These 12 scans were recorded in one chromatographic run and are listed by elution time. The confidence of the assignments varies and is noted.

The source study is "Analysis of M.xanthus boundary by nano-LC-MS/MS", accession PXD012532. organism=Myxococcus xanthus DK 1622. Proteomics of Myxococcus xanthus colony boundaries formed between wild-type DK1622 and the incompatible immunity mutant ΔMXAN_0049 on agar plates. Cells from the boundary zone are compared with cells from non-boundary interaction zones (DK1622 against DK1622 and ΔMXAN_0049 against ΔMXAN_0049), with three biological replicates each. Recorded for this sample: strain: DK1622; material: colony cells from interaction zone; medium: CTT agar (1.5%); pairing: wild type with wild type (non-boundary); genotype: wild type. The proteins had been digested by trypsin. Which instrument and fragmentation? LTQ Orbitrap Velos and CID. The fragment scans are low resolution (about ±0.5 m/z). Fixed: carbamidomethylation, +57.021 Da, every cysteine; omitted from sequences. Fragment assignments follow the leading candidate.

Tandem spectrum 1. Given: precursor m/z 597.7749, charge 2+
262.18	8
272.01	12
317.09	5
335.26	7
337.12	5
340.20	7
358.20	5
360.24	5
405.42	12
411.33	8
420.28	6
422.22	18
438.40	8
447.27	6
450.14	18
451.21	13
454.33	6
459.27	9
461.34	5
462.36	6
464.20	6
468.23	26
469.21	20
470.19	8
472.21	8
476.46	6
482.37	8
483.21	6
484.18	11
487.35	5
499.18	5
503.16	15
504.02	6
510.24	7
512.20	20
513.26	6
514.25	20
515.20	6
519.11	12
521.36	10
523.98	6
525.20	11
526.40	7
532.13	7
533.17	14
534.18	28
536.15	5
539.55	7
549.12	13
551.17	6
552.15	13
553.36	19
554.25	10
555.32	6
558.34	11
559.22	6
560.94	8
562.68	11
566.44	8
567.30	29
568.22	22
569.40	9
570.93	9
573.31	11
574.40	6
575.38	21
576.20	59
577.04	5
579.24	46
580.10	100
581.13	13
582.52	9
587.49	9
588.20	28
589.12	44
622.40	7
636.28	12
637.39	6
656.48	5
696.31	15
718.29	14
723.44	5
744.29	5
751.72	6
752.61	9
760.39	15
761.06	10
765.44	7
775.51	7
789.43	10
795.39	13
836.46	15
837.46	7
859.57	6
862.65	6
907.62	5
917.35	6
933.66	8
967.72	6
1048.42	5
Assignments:
m/z 262.18: y2 +DQ
m/z 420.28: y4 +SA
m/z 521.36: y5 +T
m/z 622.40: y6 +T
m/z 723.44: y7 +T
m/z 472.21: b5
m/z 573.31: b6 +T
m/z 775.51: b8 +TT
m/z 1048.42: b11 +SAD
m/z 503.16: y5-H2O
m/z 454.33: b5-H2O
m/z 589.12: precursor-H2O++
m/z 504.02: y5-H2O isotope
Sequence: AIADTTTTSADQ [75%]
Neutral mass: 1193.535 Da

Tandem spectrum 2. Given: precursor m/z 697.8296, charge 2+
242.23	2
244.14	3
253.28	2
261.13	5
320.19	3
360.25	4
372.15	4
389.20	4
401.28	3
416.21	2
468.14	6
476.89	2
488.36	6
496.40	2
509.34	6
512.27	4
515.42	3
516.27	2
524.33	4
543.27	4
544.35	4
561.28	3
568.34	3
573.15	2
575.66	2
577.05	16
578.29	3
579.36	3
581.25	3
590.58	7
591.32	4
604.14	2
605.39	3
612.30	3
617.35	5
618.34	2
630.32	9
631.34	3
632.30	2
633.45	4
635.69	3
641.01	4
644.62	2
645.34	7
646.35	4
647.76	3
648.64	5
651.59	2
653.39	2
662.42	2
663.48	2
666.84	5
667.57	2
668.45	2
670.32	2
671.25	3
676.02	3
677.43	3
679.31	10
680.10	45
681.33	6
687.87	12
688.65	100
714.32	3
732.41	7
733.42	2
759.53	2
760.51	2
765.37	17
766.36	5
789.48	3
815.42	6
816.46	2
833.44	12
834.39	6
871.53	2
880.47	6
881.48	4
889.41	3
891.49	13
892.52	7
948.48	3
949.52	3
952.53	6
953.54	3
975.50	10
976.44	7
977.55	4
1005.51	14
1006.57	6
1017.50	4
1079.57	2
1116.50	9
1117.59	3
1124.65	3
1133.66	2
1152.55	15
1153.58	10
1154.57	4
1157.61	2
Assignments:
m/z 261.13: y2 +NK
m/z 360.25: y3 +V
m/z 488.36: y4 +Q
m/z 617.35: y5 +E
m/z 732.41: y6 +D
m/z 833.44: y7 +T
m/z 948.48: y8 +D
m/z 1005.51: y9 +G
m/z 1152.55: y10 +F
m/z 577.05: y10++
m/z 242.23: b2 +QL
m/z 389.20: b3 +F
m/z 561.28: b5 +GD
m/z 662.42: b6 +T
m/z 244.14: y2-NH3
m/z 815.42: y7-H2O
m/z 372.15: b3-NH3
m/z 543.27: b5-H2O
m/z 645.34: b6-NH3
m/z 889.41: b8-NH3
m/z 1017.50: b9-NH3
m/z 1116.50: b10-NH3
m/z 688.65: precursor-H2O++
m/z 618.34: y5 isotope
m/z 646.35: b6-NH3 isotope
m/z 733.42: y6 isotope
m/z 834.39: y7 isotope
m/z 1006.57: y9 isotope
m/z 1117.59: b10-NH3 isotope
m/z 1153.58: y10 isotope
Sequence: QLFGDTDEQVNK selected as M+1 [99%]
PTMs: none | Intensity explained: 46% | Backbone bonds with an ion: 9 of 11 | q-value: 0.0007 | Protein's organism: Myxococcus xanthus | Neutral mass: 1393.645 Da (M+1 peak)

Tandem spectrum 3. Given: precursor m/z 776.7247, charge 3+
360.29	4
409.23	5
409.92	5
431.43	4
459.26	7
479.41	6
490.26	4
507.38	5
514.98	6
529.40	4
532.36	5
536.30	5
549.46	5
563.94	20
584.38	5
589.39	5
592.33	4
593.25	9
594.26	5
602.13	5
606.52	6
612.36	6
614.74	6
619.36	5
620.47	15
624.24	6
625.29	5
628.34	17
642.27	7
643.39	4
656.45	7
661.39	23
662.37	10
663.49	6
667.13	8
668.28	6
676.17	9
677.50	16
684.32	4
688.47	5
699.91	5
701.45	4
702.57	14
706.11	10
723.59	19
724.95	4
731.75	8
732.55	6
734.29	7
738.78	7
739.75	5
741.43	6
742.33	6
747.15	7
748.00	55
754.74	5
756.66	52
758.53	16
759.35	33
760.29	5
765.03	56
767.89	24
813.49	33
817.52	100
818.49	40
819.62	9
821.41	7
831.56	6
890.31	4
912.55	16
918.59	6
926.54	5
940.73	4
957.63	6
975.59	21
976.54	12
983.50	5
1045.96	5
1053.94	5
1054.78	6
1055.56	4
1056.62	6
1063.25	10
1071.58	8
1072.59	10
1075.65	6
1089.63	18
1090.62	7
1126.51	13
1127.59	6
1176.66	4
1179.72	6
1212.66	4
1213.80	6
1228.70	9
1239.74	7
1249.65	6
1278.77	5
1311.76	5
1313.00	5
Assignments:
m/z 431.43: y5
m/z 532.36: y6 +T
m/z 619.36: y7 +S
m/z 817.52: y9 +PT
m/z 918.59: y10 +T
m/z 975.59: y11 +G
m/z 1089.63: y12 +N
m/z 821.41: b7
m/z 1126.51: b10 +SFA
m/z 563.94: b10++
m/z 1239.74: b11 +L
m/z 620.47: b11++
m/z 677.50: b12++ +N
m/z 706.11: b13++ +G
m/z 756.66: b14++ +T
m/z 1063.25: b21++
m/z 1071.58: y12-H2O
m/z 1072.59: y12-NH3
m/z 818.49: y9 isotope
m/z 976.54: y11 isotope
m/z 1090.62: y12 isotope
m/z 1127.59: b10 isotope
Sequence: INQDHNVSFALNGTPTSTGGLGK [99%]
PTMs: none | Intensity explained: 36% | Backbone bonds with an ion: 10 of 22 | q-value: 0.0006 | Neutral mass: 2327.152 Da | Cleavage: one end was not made by the enzyme

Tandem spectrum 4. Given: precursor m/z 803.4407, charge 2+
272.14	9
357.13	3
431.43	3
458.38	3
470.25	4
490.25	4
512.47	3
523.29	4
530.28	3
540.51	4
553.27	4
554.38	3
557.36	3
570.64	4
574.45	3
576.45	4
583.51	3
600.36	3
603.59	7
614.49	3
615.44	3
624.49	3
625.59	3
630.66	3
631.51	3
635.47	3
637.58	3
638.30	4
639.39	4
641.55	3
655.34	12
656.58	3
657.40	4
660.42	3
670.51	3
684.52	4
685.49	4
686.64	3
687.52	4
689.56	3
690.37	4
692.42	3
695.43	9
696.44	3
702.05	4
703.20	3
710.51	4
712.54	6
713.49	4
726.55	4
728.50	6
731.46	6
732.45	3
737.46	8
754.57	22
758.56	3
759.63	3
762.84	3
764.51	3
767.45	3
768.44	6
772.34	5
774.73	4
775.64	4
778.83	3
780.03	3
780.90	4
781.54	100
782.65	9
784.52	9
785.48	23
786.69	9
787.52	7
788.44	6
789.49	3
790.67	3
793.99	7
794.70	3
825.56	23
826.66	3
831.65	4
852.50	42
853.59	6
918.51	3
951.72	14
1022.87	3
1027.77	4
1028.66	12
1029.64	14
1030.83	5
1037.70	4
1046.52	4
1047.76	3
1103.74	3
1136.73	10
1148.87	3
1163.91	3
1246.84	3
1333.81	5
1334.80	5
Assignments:
m/z 431.43: y5
m/z 530.28: y6 +V
m/z 684.52: y8 +PG
m/z 781.54: y9 +P
m/z 852.50: y10 +A
m/z 951.72: y11 +V
m/z 1136.73: y13 +NA
m/z 357.13: b4
m/z 470.25: b5 +I
m/z 655.34: b7 +NA
m/z 754.57: b8 +V
m/z 825.56: b9 +A
m/z 1246.84: b14
m/z 272.14: y3-NH3
m/z 764.51: y9-NH3
m/z 737.46: b8-NH3
m/z 726.55: a8
m/z 782.65: y9 isotope
m/z 826.66: b9 isotope
m/z 853.59: y10 isotope
Sequence: DVAAINAVAPPGVAAGGR [99%]
PTMs: none | Intensity explained: 44% | Backbone bonds with an ion: 9 of 17 | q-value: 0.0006 | Protein's organism: Myxococcus xanthus | Neutral mass: 1604.867 Da | Cleavage: one end was not made by the enzyme

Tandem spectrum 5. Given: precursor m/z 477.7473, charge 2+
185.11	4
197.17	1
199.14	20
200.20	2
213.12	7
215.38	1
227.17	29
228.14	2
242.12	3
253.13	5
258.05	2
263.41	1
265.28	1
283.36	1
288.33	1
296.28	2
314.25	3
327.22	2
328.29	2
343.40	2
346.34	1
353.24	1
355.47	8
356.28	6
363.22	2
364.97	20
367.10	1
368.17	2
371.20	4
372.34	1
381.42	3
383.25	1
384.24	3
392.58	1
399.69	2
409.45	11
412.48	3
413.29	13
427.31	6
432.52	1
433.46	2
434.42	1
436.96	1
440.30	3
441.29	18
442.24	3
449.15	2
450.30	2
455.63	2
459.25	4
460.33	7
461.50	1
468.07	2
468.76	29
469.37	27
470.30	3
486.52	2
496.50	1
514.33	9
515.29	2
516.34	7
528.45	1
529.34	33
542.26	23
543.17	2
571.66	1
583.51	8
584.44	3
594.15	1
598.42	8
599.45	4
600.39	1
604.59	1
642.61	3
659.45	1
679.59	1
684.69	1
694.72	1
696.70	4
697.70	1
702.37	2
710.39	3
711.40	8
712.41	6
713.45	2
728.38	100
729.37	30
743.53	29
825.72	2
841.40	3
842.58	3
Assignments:
m/z 253.13: y2 +PH
m/z 384.24: y3 +M
m/z 441.29: y4 +G
m/z 542.26: y5 +T
m/z 728.38: y6 +W
m/z 364.97: y6++
m/z 841.40: y7 +L
m/z 227.17: b2 +IL
m/z 413.29: b3 +W
m/z 514.33: b4 +T
m/z 702.37: b6 +GM
m/z 710.39: y6-H2O
m/z 199.14: a2
m/z 468.76: precursor-H2O++
m/z 442.24: y4 isotope
m/z 515.29: b4 isotope
m/z 543.17: y5 isotope
m/z 729.37: y6 isotope
Sequence: ILWTGMPH [99%]
PTMs: none | Intensity explained: 52% | Backbone bonds with an ion: 6 of 7 | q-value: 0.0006 | Protein's organism: Myxococcus xanthus | Neutral mass: 953.480 Da | Cleavage: one end was not made by the enzyme

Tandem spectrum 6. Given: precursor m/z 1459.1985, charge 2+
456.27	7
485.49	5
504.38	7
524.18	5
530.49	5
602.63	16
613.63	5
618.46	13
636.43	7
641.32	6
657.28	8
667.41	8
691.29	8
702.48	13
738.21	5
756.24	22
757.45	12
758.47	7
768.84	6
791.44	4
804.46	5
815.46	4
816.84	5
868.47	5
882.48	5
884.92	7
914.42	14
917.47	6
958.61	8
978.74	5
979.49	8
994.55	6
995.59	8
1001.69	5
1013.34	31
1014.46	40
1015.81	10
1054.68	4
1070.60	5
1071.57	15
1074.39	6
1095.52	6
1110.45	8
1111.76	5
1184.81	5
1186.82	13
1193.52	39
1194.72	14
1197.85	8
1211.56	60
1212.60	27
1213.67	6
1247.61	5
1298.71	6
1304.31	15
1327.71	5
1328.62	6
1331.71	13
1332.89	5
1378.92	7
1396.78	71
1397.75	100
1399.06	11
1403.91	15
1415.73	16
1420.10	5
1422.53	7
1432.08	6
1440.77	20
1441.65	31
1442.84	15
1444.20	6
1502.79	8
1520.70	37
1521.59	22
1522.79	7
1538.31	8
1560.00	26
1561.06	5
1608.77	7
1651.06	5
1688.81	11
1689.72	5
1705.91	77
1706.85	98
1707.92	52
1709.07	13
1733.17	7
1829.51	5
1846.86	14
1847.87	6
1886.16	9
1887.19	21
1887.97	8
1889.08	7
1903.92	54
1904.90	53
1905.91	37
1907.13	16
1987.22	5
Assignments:
m/z 504.38: y4
m/z 702.48: y6 +VV
m/z 815.46: y7 +L
m/z 1071.57: y9 +QQ
m/z 1397.75: y12 +PND
m/z 1706.85: y15 +PPD
m/z 1904.90: y17 +PT
m/z 641.32: b6
m/z 756.24: b7 +D
m/z 1013.34: b9 +QE
m/z 1110.45: b10 +P
m/z 1211.56: b11 +T
m/z 1520.70: b14 +PPD
m/z 1846.86: b17 +PND
m/z 1688.81: y15-H2O
m/z 524.18: b5-H2O
m/z 738.21: b7-H2O
m/z 1193.52: b11-H2O
m/z 1502.79: b14-H2O
m/z 1194.72: b11-H2O isotope
m/z 1212.60: b11 isotope
m/z 1521.59: b14 isotope
m/z 1707.92: y15 isotope
m/z 1847.87: b17 isotope
m/z 1905.91: y17 isotope
Sequence: VPDTEVDQEPTPPDPNDQQLVVQ(+0.98)LDK [80%]
Neutral mass: 2916.382 Da

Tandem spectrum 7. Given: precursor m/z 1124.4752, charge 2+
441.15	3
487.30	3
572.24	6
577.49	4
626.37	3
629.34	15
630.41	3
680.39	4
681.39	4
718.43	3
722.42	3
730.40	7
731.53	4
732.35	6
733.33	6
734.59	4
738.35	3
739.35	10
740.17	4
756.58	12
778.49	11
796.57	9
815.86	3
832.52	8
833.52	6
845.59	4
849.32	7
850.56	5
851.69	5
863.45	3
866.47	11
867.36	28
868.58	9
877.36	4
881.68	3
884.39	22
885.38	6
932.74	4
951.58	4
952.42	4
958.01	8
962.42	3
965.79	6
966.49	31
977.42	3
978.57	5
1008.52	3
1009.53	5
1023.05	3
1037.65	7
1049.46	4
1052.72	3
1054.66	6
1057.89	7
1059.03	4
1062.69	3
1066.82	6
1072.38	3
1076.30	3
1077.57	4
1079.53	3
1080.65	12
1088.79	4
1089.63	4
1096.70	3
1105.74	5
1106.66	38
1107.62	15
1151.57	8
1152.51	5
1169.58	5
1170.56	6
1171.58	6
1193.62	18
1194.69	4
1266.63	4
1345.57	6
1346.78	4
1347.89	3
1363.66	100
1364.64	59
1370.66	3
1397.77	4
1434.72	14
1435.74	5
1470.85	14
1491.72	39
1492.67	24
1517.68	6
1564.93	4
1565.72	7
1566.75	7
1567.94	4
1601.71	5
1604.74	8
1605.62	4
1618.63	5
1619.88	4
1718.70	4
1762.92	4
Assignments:
m/z 629.34: y5
m/z 730.40: y6 +T
m/z 1037.65: y8 +CF
m/z 1151.57: y9 +N
m/z 1266.63: y10 +D
m/z 1363.66: y11 +P
m/z 1434.72: y12 +A
m/z 1491.72: y13 +G
m/z 1604.74: y14 +L
m/z 1023.05: y18++
m/z 884.39: b9
m/z 1370.66: b13
m/z 1517.68: b14 +F
m/z 1618.63: b15 +T
m/z 1345.57: y11-H2O
m/z 626.37: b6-NH3
m/z 738.35: b7-H2O
m/z 739.35: b7-NH3
m/z 866.47: b9-H2O
m/z 867.36: b9-NH3
m/z 1079.53: b11-NH3
m/z 1193.62: b12-NH3
m/z 1601.71: b15-NH3
m/z 630.41: y5 isotope
m/z 731.53: y6 isotope
m/z 740.17: b7-NH3 isotope
m/z 885.38: b9 isotope
m/z 1152.51: y9 isotope
m/z 1194.69: b12-NH3 isotope
m/z 1364.64: y11 isotope
m/z 1435.74: y12 isotope
m/z 1492.67: y13 isotope
m/z 1605.62: y14 isotope
Sequence: DSNPDNLGAPDNCFTGPWNR selected as M+1 [90%]
PTMs: only the fixed ones | Intensity explained: 52% | Backbone bonds with an ion: 11 of 19 | Protein's organism: Myxococcus xanthus | Neutral mass: 2246.936 Da (M+1 peak)

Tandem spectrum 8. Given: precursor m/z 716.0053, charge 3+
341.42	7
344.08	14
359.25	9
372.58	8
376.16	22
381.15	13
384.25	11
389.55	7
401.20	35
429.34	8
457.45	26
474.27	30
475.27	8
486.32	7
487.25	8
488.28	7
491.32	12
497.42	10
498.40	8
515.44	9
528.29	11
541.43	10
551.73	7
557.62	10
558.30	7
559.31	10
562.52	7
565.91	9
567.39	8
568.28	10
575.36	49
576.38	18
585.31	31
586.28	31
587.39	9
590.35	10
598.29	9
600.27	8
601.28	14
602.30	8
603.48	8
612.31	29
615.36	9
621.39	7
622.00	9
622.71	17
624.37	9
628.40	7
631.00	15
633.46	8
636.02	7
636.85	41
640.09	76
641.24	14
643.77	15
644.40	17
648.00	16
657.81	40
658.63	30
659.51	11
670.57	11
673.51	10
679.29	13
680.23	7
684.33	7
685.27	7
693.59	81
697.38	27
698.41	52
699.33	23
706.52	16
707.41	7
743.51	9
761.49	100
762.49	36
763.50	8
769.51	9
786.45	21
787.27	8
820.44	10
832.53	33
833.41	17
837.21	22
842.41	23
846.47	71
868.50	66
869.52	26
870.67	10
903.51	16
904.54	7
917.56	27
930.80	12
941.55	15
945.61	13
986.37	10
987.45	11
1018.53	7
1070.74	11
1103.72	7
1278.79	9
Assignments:
m/z 359.25: y3 +ALR
m/z 474.27: y4 +D
m/z 575.36: y5 +T
m/z 761.49: y6 +W
m/z 832.53: y7 +A
m/z 903.51: y8 +A
m/z 1018.53: y9 +D
m/z 1278.79: y11 +PY
m/z 640.09: y11++
m/z 868.50: b8
m/z 657.81: b12++
m/z 693.59: b13++ +A
m/z 786.45: b14++ +W
m/z 837.21: b15++ +T
m/z 558.30: y5-NH3
m/z 743.51: y6-H2O
m/z 769.51: y13++ or b7
m/z 475.27: y4 isotope
m/z 576.38: y5 isotope
m/z 762.49: y6 isotope
m/z 833.41: y7 isotope
m/z 869.52: b8 isotope
m/z 904.54: y8 isotope
Sequence: LVGHSDCVPYDAAWTDALR [99%]
PTMs: only the fixed ones | Intensity explained: 39% | Backbone bonds with an ion: 8 of 18 | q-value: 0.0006 | Neutral mass: 2144.994 Da | Cleavage: one end was not made by the enzyme

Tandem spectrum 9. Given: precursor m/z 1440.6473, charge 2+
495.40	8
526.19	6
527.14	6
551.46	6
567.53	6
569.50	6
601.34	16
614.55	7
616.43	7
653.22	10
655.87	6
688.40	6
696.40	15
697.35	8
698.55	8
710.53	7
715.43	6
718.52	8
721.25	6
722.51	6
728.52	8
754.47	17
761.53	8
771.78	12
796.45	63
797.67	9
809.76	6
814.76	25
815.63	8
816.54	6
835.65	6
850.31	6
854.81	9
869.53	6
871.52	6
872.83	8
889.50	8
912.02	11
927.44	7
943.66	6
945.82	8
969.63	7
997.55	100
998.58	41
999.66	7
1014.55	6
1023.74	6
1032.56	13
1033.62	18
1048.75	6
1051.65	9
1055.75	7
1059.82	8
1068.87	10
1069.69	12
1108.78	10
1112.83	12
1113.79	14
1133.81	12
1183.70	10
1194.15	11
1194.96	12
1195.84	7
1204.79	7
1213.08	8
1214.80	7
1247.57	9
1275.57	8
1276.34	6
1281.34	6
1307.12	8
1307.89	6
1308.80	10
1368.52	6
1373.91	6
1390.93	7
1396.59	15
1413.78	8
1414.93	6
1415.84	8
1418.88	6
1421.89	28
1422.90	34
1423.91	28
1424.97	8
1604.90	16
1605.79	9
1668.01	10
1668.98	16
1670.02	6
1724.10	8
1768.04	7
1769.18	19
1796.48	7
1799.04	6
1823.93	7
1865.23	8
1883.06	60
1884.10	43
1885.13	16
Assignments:
m/z 601.34: y5
m/z 771.78: y7 +GI
m/z 997.55: y9 +PE
m/z 1112.83: y10 +D
m/z 1390.93: y12 +DY
m/z 1668.01: y15 +GYG
m/z 1033.62: y19++
m/z 1133.81: y21++ +TV
m/z 1247.57: y23++ +QV
m/z 614.55: b6
m/z 814.76: b8 +TV
m/z 871.52: b9 +G
m/z 1604.90: b16
m/z 1768.04: b17 +Y
m/z 1883.06: b18 +D
m/z 1373.91: y12-NH3
m/z 854.81: b9-NH3
m/z 1194.96: b12-H2O
m/z 1415.84: b14-NH3
m/z 1055.75: a11
m/z 815.63: b8 isotope
m/z 998.58: y9 isotope
m/z 1605.79: b16 isotope
m/z 1884.10: b18 isotope
Sequence: GDTLQVTVGPDEGYGDYDPEGIEEVPK selected as M+1 [65%]
Neutral mass: 2879.280 Da (M+1 peak)

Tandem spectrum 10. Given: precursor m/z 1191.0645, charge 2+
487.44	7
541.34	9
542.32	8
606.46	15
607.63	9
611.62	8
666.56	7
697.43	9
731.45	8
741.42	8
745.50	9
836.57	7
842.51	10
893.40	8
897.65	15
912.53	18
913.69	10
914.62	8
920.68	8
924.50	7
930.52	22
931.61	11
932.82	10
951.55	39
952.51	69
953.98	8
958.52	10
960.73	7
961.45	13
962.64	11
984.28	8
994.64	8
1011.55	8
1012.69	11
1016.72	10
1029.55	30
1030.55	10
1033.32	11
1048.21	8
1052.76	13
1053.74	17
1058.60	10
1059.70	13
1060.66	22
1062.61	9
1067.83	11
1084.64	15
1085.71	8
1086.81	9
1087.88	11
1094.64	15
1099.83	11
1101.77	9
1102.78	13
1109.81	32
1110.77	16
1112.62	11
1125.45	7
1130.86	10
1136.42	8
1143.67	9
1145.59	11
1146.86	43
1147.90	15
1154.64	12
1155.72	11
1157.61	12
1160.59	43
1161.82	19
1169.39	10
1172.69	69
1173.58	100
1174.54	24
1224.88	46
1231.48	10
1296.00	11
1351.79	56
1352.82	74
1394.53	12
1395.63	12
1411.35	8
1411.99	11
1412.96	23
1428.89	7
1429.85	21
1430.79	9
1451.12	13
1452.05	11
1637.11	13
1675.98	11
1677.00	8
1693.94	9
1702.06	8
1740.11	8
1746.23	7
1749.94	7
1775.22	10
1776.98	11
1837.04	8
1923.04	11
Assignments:
m/z 952.51: y8
m/z 1053.74: y9 +T
m/z 1224.88: y11 +NG
m/z 1296.00: y12 +A
m/z 1352.82: y13 +G
m/z 1637.11: y16 +NAV
m/z 1693.94: y17 +G
m/z 984.28: y20++ +MAA
m/z 745.50: b8
m/z 930.52: b10 +NA
m/z 1029.55: b11 +V
m/z 1086.81: b12 +G
m/z 1157.61: b13 +A
m/z 1429.85: b16 +NGT
m/z 1675.98: y17-H2O
m/z 842.51: b9-NH3
m/z 912.53: b10-H2O
m/z 1011.55: b11-H2O
m/z 1012.69: b11-NH3
m/z 913.69: b10-H2O isotope
m/z 931.61: b10 isotope
m/z 1030.55: b11 isotope
m/z 1430.79: b16 isotope
m/z 1677.00: y17-H2O isotope
Sequence: VEADMAAGNAVGANGTPTFFIN(+0.98)GR [55%] or VEADMAAGNAVGAN(+0.98)GTPTFFINGR [25%]
Localization is not certain.
Neutral mass: 2380.114 Da

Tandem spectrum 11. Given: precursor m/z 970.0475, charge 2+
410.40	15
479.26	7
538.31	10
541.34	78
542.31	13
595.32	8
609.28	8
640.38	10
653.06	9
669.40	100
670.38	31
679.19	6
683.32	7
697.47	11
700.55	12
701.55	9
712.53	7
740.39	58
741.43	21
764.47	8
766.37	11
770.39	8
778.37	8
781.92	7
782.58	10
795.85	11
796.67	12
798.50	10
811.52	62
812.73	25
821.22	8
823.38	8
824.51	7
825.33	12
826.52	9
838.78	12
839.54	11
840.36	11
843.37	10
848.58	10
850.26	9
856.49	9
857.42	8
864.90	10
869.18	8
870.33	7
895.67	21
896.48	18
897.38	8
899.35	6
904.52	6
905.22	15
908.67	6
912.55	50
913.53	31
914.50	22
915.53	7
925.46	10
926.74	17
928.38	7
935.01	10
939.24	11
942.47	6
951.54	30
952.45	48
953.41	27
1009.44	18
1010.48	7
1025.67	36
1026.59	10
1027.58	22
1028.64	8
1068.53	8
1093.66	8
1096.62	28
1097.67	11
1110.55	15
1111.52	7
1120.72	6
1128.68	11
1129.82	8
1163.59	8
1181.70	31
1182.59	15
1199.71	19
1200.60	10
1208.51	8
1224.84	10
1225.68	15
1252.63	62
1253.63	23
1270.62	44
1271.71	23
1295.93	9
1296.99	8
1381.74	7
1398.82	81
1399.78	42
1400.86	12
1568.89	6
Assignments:
m/z 541.34: y6
m/z 669.40: y7 +K
m/z 740.39: y8 +A
m/z 811.52: y9 +A
m/z 912.55: y10 +T
m/z 1025.67: y11 +L
m/z 1096.62: y12 +A
m/z 1224.84: y13 +Q
m/z 1568.89: y17
m/z 843.37: b9
m/z 1027.58: b11 +AL
m/z 1128.68: b12 +T
m/z 1199.71: b13 +A
m/z 1270.62: b14 +A
m/z 1398.82: b15 +K
m/z 869.18: y19-H2O++
m/z 825.33: b9-H2O
m/z 1110.55: b12-H2O
m/z 1181.70: b13-H2O
m/z 1252.63: b14-H2O
m/z 1381.74: b15-NH3
m/z 542.31: y6 isotope
m/z 670.38: y7 isotope
m/z 741.43: y8 isotope
m/z 913.53: y10 isotope
m/z 1026.59: y11 isotope
m/z 1028.64: b11 isotope
m/z 1097.67: y12 isotope
m/z 1129.82: b12 isotope
m/z 1200.60: b13 isotope
m/z 1271.71: b14 isotope
m/z 1399.78: b15 isotope
Sequence: IASVSDAAQALTAAKPGAALL [99%]
PTMs: none | Intensity explained: 55% | Backbone bonds with an ion: 9 of 20 | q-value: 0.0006 | Protein's organism: Myxococcus xanthus | Neutral mass: 1938.080 Da | Cleavage: one end was not made by the enzyme

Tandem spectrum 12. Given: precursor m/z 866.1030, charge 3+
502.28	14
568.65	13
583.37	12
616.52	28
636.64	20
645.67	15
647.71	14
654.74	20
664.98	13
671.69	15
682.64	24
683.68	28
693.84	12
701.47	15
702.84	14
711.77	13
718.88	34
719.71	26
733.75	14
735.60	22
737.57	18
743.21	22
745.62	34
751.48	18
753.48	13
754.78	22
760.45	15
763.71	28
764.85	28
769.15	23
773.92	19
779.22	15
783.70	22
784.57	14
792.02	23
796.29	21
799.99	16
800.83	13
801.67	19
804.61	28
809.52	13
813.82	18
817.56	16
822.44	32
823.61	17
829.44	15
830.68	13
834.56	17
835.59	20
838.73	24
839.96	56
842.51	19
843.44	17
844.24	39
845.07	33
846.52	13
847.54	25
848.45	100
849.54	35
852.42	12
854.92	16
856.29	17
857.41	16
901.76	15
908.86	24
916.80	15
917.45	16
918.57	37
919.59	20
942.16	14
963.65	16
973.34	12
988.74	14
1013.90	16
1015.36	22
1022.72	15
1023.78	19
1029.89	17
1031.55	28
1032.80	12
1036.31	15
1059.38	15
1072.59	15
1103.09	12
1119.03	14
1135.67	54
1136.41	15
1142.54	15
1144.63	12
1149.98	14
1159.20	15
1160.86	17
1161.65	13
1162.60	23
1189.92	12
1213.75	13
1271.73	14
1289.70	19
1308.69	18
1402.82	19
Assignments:
m/z 568.65: y5
m/z 682.64: y6 +N
m/z 963.65: y9 +PAI
m/z 1289.70: y12 +PDN
m/z 718.88: y13++ +F
m/z 783.70: y14++ +E
m/z 839.96: y15++ +I
m/z 1119.03: y20++
m/z 847.54: b7
m/z 918.57: b8 +A
m/z 1031.55: b9 +I
m/z 760.45: b13++
m/z 817.56: b14++ +N
m/z 901.76: b16++ +PA
m/z 1015.36: b18++ +IN
m/z 645.67: y12++ or b11-H2O++
m/z 919.59: b8 isotope
Sequence: WSSFPELAIEFPDNPAINNPLPK [60%]
Neutral mass: 2595.287 Da